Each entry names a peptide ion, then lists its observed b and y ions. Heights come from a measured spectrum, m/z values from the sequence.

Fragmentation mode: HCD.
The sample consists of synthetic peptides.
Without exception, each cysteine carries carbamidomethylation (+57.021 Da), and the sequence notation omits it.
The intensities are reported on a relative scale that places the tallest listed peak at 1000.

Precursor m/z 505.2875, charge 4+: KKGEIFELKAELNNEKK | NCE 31
129.102,1000 "b2(2+)"
138.108,30 "y2(2+)"
147.113,140 "y1"
257.197,90 "b2"
259.650,30 "y4(2+)"
275.208,180 "y2"
278.676,50 "b5(2+)"
314.219,10 "b3"
316.672,30 "y5(2+)"
352.211,50 "b6(2+)"
358.536,20 "y9(3+)"
373.214,70 "y6(2+)"
396.231,130 "y10(3+)"
404.250,70 "y3"
416.732,50 "b7(2+)"
425.243,30 "b11(3+)"
437.735,20 "y7(2+)"
443.261,110 "b4"
462.938,30 "b12(3+)"
473.254,190 "y8(2+)"
488.268,70 "y12(3+)"
518.293,190 "y4"
525.963,30 "y13(3+)"
537.301,290 "y9(2+)"
556.345,170 "b5"
572.840,40 "b10(2+)"
587.984,40 "y15(3+)"
593.843,270 "y10(2+)"
624.679,40 "b16(3+)"
630.683,310 "y16(3+)"
632.336,170 "y5"
637.361,150 "b11(2+)"
658.364,250 "y11(2+)"
693.903,100 "b12(2+)"
703.414,50 "b6"
731.899,330 "y12(2+)"
745.420,80 "y6"
750.925,40 "b13(2+)"
788.441,60 "y13(2+)"
807.946,10 "b14(2+)"
832.456,90 "b7"
852.962,10 "y14(2+)"
872.467,30 "b15(2+)"
874.463,70 "y7"
881.473,40 "y15(2+)"
945.500,190 "y8"
1073.595,30 "y9"

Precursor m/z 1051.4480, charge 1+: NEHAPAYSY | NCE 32
182.081,10 "y1"
269.113,50 "y2"
381.152,1000 "b3"
432.177,70 "y3"
452.189,640 "b4"
503.214,10 "y4"
549.242,20 "b5"
600.266,330 "y5"
620.279,80 "b6"
671.304,110 "y6"
783.342,70 "b7"
808.362,80 "y7"
870.374,20 "b8"

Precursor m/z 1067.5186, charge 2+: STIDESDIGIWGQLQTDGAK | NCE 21
491.246,167 "y5"
619.305,167 "y6"
748.300,167 "b7"
861.384,333 "b8"
917.469,667 "y9"
1031.489,333 "b10"
1103.548,1000 "y10"
1273.654,833 "y12"

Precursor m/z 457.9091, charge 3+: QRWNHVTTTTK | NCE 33
147.113,530 "y1"
175.108,30 "y3(2+)"
248.160,340 "y2"
285.167,110 "b2"
349.208,250 "y3"
361.678,1000 "b5(2+)"
394.219,140 "y7(2+)"
411.212,350 "b6(2+)"
450.256,190 "y4"
461.736,220 "b7(2+)"
471.246,90 "b3"
512.260,70 "b8(2+)"
551.304,840 "y5"
562.783,20 "b9(2+)"
585.289,820 "b4"
613.307,30 "b10(2+)"
622.331,60 "y10(2+)"
650.372,420 "y6"
722.348,570 "b5"
787.431,30 "y7"
821.417,110 "b6"

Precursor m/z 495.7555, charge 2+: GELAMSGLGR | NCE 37
175.119,160 "y1"
187.071,570 "b2"
232.140,70 "y2"
300.155,330 "b3"
310.663,20 "y6(2+)"
345.224,40 "y3"
371.193,50 "b4"
402.246,240 "y4"
489.278,760 "y5"
620.318,1000 "y6"
691.356,1000 "y7"
804.440,290 "y8"

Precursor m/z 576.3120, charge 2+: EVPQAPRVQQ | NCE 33
229.118,50 "b2"
314.182,50 "y5(2+)"
413.730,30 "y7(2+)"
462.257,910 "y8(2+)"
530.305,30 "y4"
627.357,1000 "y5"
698.394,890 "y6"
826.453,250 "y7"
923.506,470 "y8"

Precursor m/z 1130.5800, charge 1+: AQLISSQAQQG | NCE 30
200.103,660 "b2"
204.098,120 "y2"
313.187,1000 "b3"
332.156,170 "y3"
403.194,60 "y4"
426.271,290 "b4"
513.303,80 "b5"
531.252,80 "y5"
600.335,90 "b6"
728.394,180 "b7"
799.431,300 "b8"
927.489,70 "b9"

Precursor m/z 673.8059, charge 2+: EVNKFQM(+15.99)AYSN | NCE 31
133.061,550 "y1"
220.093,1000 "y2"
229.118,220 "b2"
343.161,60 "b3"
383.156,120 "y3"
447.213,120 "b7(2+)"
471.256,60 "b4"
482.731,90 "b8(2+)"
601.229,30 "y5"
618.325,100 "b5"
746.383,100 "b6"
893.419,70 "b7"
964.456,200 "b8"
1118.494,80 "y9"
1127.519,90 "b9"
1214.551,30 "b10"

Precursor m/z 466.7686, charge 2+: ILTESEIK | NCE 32
147.113,80 "y1"
227.175,150 "b2"
260.197,200 "y2"
389.239,30 "y3"
476.271,220 "y4"
605.314,120 "y5"
673.340,10 "b6"
706.362,1000 "y6"
819.446,360 "y7"

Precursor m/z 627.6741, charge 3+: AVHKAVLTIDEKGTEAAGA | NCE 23
147.076,730 "y2"
171.113,20 "b2"
218.114,190 "y3"
289.151,50 "y4"
308.172,30 "b3"
360.232,70 "b7(2+)"
410.756,90 "b8(2+)"
418.193,20 "y5"
436.267,20 "b4"
467.298,160 "b9(2+)"
507.304,30 "b5"
524.811,80 "b10(2+)"
531.259,20 "y11(2+)"
576.262,20 "y7"
581.783,10 "y12(2+)"
589.332,60 "b11(2+)"
606.372,90 "b6"
653.380,50 "b12(2+)"
681.891,20 "b13(2+)"
704.357,30 "y8"
719.456,110 "b7"
732.414,50 "b14(2+)"
787.425,10 "y16(2+)"
796.936,170 "b15(2+)"
820.504,90 "b8"
832.454,600 "b16(2+)"
855.955,40 "y17(2+)"
867.973,1000 "b17(2+)"
896.484,220 "b18(2+)"
905.489,10 "y18(2+)"
933.588,50 "b9"
948.427,160 "y10"
1048.615,30 "b10"
1061.511,40 "y11"
1162.559,20 "y12"
1177.658,20 "b11"